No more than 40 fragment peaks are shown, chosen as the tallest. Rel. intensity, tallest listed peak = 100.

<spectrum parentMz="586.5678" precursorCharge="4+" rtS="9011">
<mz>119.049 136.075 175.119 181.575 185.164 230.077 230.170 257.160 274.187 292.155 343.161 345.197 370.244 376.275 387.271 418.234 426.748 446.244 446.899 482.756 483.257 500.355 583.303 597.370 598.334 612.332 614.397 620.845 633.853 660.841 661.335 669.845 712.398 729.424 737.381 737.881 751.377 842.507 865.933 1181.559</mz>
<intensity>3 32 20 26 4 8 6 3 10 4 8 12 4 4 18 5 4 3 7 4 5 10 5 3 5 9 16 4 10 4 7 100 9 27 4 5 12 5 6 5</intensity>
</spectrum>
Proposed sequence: (+229.16)-DTHIRELEDYIDNLLVR, probability 99%
Elemental formula: C100[13C]4H168N27[15N]O33; Bond coverage: 13 of 16; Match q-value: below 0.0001; Order taken from the database: I4-R5, E6-E8
Ion assignments: 136.075 Y immonium, 175.119 y1, 230.077 DN internal, 230.170 whole tag, 257.160 y2-NH3, 274.187 y2, 292.155 b3(2+), 343.161 IDN internal, 345.197 b1, 370.244 y3-NH3, 387.271 y3, 418.234 b5-NH3(2+), 426.748 b5(2+), 446.244 b2, 446.899 b9(3+), 482.756 b6-NH3(2+), 500.355 y4, 583.303 b3, 597.370 y5-NH3, 612.332 b8(2+), 614.397 y5, 660.841 b9-H2O(2+), 661.335 b9-NH3(2+), 669.845 b9(2+), 712.398 y6-NH3, 729.424 y6, 737.381 y12-H2O(2+), 737.881 y12-NH3(2+), 751.377 b10(2+), 842.507 y7

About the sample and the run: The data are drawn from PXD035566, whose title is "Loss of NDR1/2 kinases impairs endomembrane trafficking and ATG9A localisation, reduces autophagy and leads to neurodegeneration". Species: Mus musculus. For digestion, trypsin was used. Instrument: Orbitrap Eclipse (fragmentation by HCD).